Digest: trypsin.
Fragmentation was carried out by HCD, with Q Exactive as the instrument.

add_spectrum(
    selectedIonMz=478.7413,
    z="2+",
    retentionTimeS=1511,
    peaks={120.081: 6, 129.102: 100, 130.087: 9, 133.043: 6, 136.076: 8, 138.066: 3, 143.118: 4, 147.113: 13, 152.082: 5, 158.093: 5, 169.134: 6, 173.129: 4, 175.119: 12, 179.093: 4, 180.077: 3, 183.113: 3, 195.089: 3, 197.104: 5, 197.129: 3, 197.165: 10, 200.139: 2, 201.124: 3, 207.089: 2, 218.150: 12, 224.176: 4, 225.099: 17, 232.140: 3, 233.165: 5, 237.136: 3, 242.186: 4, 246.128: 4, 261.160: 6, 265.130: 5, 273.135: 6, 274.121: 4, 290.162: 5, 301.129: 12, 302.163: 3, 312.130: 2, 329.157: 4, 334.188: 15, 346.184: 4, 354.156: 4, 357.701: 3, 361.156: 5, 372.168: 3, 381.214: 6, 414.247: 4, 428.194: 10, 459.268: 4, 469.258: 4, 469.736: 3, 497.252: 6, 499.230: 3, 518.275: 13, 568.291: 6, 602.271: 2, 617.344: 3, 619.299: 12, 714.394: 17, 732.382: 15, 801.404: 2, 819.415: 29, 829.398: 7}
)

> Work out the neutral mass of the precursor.
Computed: 955.468 Da. Method: (m/z − 1.00728) × 2.

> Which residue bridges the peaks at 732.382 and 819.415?
The spacing of 87.033 matches serine (S), whose residue mass is 87.032.

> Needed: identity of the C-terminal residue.
It is arginine (R).

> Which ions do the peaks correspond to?
175.119: y1 +R, 232.140: y2 +G, 346.184: y3 +N, 459.268: y4 +I, 619.299: y5 +C[Carbamidomethyl], 732.382: y6 +I, 819.415: y7 +S, 225.099: b2 +HS, 158.093: y1-17, 329.157: y3-17, 602.271: y5-17, 801.404: y7-18, 207.089: b2-18, 197.104: a2, 469.736: precursor-18(2+), 361.156: internal SIC[Carbamidomethyl], 133.043: immonium C(cam)

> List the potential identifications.
HSIC[Carbamidomethyl]INGR
Confidence: confident, 99%
Another precursor seems to contribute: KIPVHYAK, 2+, precursor 478.29. Ions: 147.113: y1, 218.150: y2, 242.186: b2, 381.214: y3, 518.275: y4, 617.344: y5, 714.394: y6